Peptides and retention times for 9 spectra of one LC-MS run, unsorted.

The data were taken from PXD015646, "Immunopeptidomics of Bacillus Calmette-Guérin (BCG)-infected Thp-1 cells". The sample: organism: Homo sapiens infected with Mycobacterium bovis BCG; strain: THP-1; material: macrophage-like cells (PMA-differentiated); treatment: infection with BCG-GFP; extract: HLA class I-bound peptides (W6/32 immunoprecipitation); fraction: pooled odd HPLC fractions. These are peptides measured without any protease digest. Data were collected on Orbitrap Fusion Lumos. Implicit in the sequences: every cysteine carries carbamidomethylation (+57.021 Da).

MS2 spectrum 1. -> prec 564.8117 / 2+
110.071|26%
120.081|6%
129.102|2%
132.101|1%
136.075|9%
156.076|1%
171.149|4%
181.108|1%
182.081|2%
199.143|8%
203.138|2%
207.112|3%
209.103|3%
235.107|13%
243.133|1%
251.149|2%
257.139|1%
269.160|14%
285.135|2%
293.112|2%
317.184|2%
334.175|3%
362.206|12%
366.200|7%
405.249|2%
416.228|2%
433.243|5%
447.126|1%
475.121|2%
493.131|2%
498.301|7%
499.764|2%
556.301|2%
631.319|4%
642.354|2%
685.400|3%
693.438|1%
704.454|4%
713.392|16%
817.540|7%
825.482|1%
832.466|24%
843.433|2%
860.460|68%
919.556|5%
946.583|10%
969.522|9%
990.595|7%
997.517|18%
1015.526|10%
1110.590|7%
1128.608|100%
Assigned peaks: 132.101 [y(1) +L], 269.160 [y(2) +H], 416.228 [y(3) +F], 631.319 [y(6) +SGA], 498.301 [b(4)], 642.354 [b(6) +SG], 713.392 [b(7) +A], 860.460 [b(8) +F], 997.517 [b(9) +H], 251.149 [y(2)-H2O], 843.433 [b(8)-NH3], 685.400 [a(7)], 832.466 [a(8)], 969.522 [a(9)], 556.301 [prec-NH3++], 1128.608 [prec], 110.071 [imm. H], 120.081 [imm. F]
Peptide: RLLDSGAFHL (prob. 99%)
Looks chimeric with: HAIRLLLEY (2+, m/z 564.33): 182.081 [y(1)], 209.103 [b(2)], 704.454 [b(6)], 817.540 [b(7)], 919.556 [y(7)], 946.583 [b(8)], 990.595 [y(8)]
Eluted at 60.8 min

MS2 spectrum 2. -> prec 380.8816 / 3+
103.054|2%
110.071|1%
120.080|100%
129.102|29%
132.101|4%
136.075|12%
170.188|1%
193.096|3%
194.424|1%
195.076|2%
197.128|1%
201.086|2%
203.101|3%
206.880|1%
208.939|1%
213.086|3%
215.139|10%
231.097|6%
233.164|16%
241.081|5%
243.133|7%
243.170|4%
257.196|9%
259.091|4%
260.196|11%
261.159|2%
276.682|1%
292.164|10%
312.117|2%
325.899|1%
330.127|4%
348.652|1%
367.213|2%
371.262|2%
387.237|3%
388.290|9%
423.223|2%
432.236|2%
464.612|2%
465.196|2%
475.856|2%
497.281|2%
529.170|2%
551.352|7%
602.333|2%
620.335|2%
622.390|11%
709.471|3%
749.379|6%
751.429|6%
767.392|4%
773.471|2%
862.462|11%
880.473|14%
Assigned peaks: 132.101 [y(1) +L], 260.196 [y(2) +K], 388.290 [y(3) +K], 551.352 [y(4) +Y], 622.390 [y(5) +A], 751.429 [y(6) +E], 880.473 [y(7) +E], 497.281 [y(8)++ +I], 261.159 [b(2) +FI], 243.170 [y(2)-NH3], 371.262 [y(3)-NH3], 367.213 [y(6)-H2O++], 862.462 [y(7)-H2O], 233.164 [a(2)], 201.086 [int(EA)], 215.139 [int(IE-CO)], 231.097 [int(EE-CO)], 241.081 [int(EE-H2O)], 243.133 [int(IE)], 257.196 [int(KK)], 259.091 [int(EE)], 292.164 [int(YK)], 312.117 [int(EEA-H2O)], 330.127 [int(EEA)], 120.080 [imm. F], 136.075 [imm. Y]
Peptide: FIEEAYKKL (prob. 99%)
Eluted at 46.4 min

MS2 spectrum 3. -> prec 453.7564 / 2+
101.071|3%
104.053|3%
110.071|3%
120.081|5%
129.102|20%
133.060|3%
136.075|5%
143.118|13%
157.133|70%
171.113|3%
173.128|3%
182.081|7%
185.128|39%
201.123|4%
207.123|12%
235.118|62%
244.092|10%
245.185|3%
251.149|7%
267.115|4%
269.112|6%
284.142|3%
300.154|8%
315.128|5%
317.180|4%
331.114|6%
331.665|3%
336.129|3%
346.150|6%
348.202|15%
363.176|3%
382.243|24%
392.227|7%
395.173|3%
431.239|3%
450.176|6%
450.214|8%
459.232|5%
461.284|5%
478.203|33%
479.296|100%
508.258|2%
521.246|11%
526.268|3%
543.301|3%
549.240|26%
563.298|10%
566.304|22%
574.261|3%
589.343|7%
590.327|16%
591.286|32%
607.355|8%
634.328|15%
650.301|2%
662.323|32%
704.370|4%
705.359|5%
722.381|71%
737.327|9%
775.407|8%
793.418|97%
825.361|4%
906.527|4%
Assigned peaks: 245.185 [y(2) +LL], 382.243 [y(3) +H], 479.296 [y(4) +P], 607.355 [y(5) +Q], 722.381 [y(6) +D], 793.418 [y(7) +A], 185.128 [b(2) +LA], 300.154 [b(3) +D], 662.323 [b(6) +QPH], 331.665 [b(6)++], 775.407 [b(7) +L], 461.284 [y(4)-H2O], 590.327 [y(5)-NH3], 704.370 [y(6)-H2O], 705.359 [y(6)-NH3], 157.133 [a(2)], 634.328 [a(6)], 207.123 [int(PH-CO)], 235.118 [int(PH)], 244.092 [int(DQ)], 251.149 [int(HL)], 315.128 [int(ADQ)], 348.202 [int(PHL)], 363.176 [int(QPH)], 478.203 [int(DQPH)], 101.071 [imm. Q], 110.071 [imm. H]
Peptide: LADQPHLL (prob. 99%)
Eluted at 50.9 min

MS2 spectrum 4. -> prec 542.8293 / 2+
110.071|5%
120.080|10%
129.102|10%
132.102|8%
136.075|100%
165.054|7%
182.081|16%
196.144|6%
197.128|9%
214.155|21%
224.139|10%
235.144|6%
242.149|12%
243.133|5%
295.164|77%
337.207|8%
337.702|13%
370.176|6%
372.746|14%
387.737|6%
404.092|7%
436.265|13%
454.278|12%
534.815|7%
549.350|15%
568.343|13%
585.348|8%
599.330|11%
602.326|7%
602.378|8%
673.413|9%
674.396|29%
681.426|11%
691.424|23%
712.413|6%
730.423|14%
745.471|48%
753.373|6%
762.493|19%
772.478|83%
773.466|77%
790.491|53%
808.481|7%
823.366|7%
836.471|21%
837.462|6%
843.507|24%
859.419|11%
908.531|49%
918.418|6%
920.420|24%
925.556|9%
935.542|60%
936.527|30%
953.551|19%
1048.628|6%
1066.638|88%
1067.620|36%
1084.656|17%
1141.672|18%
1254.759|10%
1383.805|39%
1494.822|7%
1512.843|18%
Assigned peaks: 132.102 [y(1) +L], 295.164 [y(2) +Y], 602.326 [y(5) +HAV], 730.423 [y(6) +K], 843.507 [y(7) +I], 242.149 [b(2) +QL], 691.424 [b(6)], 790.491 [b(7) +V], 953.551 [b(8) +Y], 224.139 [b(2)-H2O], 602.378 [b(5)-H2O], 673.413 [b(6)-H2O], 674.396 [b(6)-NH3], 337.207 [b(6)-H2O++], 337.702 [b(6)-NH3++], 772.478 [b(7)-H2O], 773.466 [b(7)-NH3], 935.542 [b(8)-H2O], 936.527 [b(8)-NH3], 214.155 [a(2)], 762.493 [a(7)], 925.556 [a(8)], 436.265 [int(KHAV)], 110.071 [imm. H], 136.075 [imm. Y]
Peptide: QLIKHAVYL (prob. 99%)
Eluted at 42.9 min

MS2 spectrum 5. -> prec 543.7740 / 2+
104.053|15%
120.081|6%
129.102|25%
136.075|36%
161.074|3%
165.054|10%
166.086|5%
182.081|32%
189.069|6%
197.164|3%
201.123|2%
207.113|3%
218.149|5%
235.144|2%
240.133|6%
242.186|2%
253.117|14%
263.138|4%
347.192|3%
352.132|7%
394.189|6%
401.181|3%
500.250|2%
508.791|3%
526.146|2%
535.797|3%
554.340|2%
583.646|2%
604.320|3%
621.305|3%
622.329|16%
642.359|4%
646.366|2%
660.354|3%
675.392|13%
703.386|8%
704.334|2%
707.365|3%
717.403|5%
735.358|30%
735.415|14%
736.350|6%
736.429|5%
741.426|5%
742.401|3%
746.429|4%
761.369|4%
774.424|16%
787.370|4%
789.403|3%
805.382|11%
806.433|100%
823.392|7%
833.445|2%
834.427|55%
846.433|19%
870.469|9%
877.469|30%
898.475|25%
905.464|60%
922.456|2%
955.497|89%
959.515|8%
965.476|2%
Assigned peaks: 182.081 [y(1) +Y], 253.117 [y(2) +A], 622.329 [y(5) +RNV], 735.415 [y(6) +I], 898.475 [y(7) +Y], 955.497 [y(8) +G], 189.069 [b(2) +MG], 352.132 [b(3) +Y], 735.358 [b(6) +IRN], 834.427 [b(7) +V], 905.464 [b(8) +A], 161.074 [a(2)], 707.365 [a(6)], 806.433 [a(7)], 877.469 [a(8)], 104.053 [imm. M], 136.075 [imm. Y]
Peptide: MGYIRNVAY (prob. 99%)
Eluted at 50.8 min

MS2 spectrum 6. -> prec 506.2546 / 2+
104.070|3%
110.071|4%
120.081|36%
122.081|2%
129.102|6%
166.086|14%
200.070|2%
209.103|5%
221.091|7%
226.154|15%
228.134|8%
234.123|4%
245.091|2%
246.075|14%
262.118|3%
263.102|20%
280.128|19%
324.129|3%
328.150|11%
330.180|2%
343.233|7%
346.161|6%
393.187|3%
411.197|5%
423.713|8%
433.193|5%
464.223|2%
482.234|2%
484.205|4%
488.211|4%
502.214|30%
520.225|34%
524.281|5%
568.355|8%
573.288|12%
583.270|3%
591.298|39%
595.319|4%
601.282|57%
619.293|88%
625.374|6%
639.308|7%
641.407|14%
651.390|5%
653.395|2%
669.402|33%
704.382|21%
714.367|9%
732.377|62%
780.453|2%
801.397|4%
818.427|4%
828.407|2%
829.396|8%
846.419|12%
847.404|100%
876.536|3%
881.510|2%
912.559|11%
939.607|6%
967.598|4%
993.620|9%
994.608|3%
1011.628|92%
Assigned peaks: 166.086 [y(1) +F], 280.128 [y(2) +N], 209.103 [b(2) +HA], 346.161 [b(3) +H], 433.193 [b(4) +S], 520.225 [b(5) +S], 619.293 [b(6) +V], 732.377 [b(7) +L], 846.419 [b(8) +N], 423.713 [b(8)++], 262.118 [y(2)-H2O], 263.102 [y(2)-NH3], 328.150 [b(3)-H2O], 502.214 [b(5)-H2O], 601.282 [b(6)-H2O], 714.367 [b(7)-H2O], 828.407 [b(8)-H2O], 829.396 [b(8)-NH3], 591.298 [a(6)], 704.382 [a(7)], 818.427 [a(8)], 228.134 [int(LN)], 411.197 [int(HSSV)], 110.071 [imm. H], 120.081 [imm. F]
Peptide: HAHSSVLNF (prob. 99%)
Eluted at 39.9 min

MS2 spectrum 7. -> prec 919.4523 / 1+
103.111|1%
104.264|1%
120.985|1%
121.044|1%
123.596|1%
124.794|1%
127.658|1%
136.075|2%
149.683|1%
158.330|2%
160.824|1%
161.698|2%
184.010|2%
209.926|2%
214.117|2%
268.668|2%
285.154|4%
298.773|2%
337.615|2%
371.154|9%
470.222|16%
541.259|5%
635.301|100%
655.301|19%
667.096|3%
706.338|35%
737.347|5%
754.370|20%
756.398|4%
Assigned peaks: 635.301 [y(6)], 706.338 [y(7) +A], 214.117 [b(2) +NV], 285.154 [b(3) +A], 655.301 [b(7)], 754.370 [b(8) +V], 737.347 [b(8)-NH3], 371.154 [int(PSGE)], 470.222 [int(PSGEV)]
Peptide: NVAPSGEVF (prob. 99%)
Eluted at 59.9 min

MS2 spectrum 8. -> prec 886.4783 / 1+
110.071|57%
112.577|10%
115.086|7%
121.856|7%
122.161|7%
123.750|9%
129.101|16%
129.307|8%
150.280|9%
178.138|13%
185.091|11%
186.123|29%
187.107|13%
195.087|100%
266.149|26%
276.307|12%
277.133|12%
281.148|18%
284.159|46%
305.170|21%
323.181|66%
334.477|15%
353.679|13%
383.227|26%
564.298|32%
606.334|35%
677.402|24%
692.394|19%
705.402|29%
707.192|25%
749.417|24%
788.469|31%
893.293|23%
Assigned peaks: 281.148 [y(2) +VY], 564.298 [y(5) +PSV], 692.394 [y(6) +K], 749.417 [y(7) +G], 195.087 [b(2) +HG], 323.181 [b(3) +K], 606.334 [b(6) +PSV], 705.402 [b(7) +V], 677.402 [a(7)], 185.091 [int(PS)], 186.123 [int(GK)], 187.107 [int(SV)], 266.149 [int(PSV-H2O)], 284.159 [int(PSV)], 383.227 [int(PSVV)], 110.071 [imm. H]
Peptide: HGKPSVVY (prob. 98%)
Eluted at 28.2 min

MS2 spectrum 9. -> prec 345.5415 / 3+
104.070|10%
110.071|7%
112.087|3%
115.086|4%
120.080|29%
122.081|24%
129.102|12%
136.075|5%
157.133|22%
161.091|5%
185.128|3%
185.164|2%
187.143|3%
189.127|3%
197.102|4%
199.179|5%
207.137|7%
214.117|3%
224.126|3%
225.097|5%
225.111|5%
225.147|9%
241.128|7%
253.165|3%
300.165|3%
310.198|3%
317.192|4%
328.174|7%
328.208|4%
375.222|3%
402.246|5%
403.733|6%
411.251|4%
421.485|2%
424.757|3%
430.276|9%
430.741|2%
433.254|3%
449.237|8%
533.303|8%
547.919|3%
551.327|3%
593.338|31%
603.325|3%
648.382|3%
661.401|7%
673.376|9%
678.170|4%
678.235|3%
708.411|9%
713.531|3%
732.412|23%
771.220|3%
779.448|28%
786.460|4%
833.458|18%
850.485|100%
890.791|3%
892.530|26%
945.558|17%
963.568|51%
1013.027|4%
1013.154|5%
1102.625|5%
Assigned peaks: 161.091 [y(2) +AA], 317.192 [y(3) +R], 430.276 [y(4) +L], 593.338 [y(5) +Y], 375.222 [y(6)++ +R], 850.485 [y(7) +T], 963.568 [y(8) +L], 185.128 [b(2) +AL], 945.558 [b(8)], 300.165 [y(3)-NH3], 732.412 [y(6)-NH3], 833.458 [y(7)-NH3], 157.133 [a(2)], 433.254 [int(RYL)], 112.087 [imm. R-NH3], 136.075 [imm. Y]
Peptide: ALTRYLRAA (prob. 99%)
Eluted at 38.5 min